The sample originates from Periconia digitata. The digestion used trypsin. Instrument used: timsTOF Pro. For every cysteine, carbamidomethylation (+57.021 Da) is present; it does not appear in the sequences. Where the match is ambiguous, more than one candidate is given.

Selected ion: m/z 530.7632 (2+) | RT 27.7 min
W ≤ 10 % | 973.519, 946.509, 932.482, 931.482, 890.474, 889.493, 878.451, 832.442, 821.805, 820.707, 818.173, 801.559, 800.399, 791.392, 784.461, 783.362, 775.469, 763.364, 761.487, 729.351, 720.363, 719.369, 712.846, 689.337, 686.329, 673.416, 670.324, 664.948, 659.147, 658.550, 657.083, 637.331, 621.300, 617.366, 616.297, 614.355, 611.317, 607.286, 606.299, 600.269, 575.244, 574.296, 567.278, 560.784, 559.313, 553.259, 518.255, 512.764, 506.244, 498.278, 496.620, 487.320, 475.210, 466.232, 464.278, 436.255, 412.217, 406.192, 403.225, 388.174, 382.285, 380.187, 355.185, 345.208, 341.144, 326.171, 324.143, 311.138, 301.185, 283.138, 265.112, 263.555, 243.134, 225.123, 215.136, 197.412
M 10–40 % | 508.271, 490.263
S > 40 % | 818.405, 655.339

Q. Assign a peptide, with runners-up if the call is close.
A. ELYFYTPK
Confidence: 99%

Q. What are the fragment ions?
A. [(215.136, "a(2)"), (225.123, "b(2)-H2O"), (243.134, "b(2)"), (311.138, "int(YF)"), (345.208, "y(3)"), (406.192, "b(3)"), (490.263, "y(4)-H2O"), (508.271, "y(4)"), (553.259, "b(4)"), (575.244, "int(YFYT)"), (637.331, "y(5)-H2O"), (655.339, "y(5)"), (800.399, "y(6)-H2O"), (818.405, "y(6)"), (931.482, "y(7)")]

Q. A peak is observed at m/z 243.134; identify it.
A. The annotation at m/z 243.134 is b(2), which stands for the first 2 residues (EL), charge 1+.

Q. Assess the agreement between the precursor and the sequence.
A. That is an error of -14.9 ppm, since the calculated m/z is 530.7711.

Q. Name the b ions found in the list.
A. b2, b3 and b4.